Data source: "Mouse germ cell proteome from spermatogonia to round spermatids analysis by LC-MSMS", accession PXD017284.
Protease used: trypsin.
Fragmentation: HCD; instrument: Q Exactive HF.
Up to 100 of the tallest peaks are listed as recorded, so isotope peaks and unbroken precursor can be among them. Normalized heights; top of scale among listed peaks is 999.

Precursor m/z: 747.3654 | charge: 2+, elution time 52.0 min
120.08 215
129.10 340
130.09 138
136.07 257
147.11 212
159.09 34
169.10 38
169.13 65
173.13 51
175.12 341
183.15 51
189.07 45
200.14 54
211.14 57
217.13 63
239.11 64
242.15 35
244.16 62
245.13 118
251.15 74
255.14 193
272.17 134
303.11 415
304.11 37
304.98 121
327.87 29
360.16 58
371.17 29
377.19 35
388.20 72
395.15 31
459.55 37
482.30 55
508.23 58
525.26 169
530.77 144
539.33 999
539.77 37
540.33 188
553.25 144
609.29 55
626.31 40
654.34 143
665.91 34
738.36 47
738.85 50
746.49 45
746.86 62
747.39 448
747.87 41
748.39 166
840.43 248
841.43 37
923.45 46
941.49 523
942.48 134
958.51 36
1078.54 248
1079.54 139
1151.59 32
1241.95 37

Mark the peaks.
175.12 y1; 272.17 y2; 482.30 y4; 539.33 y5; 840.43 y7; 941.49 y8; 1078.54 y9; 539.77 y9 2+; 189.07 b2; 303.11 b3; 553.25 b5; 255.14 y2-NH3; 530.77 y9-H2O 2+; 525.26 a5; 738.36 prec-H2O 2+; 738.85 prec-NH3 2+; 183.15 int. PL-CO; 211.14 int. PL; 239.11 int. HT; 251.15 int. LH; 159.09 imm(W); 304.11 b3 isotope; 540.33 y5 isotope; 841.43 y7 isotope; 942.48 y8 isotope; 1079.54 y9 isotope

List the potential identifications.
#1 MGNLHTWDGPLPR, 0.99

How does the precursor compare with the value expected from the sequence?
Error -5.5 ppm vs. calculated m/z 747.3695.

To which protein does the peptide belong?
Alpha-N-acetylglucosaminidase (Naglu, O88325), residues 202 to 214.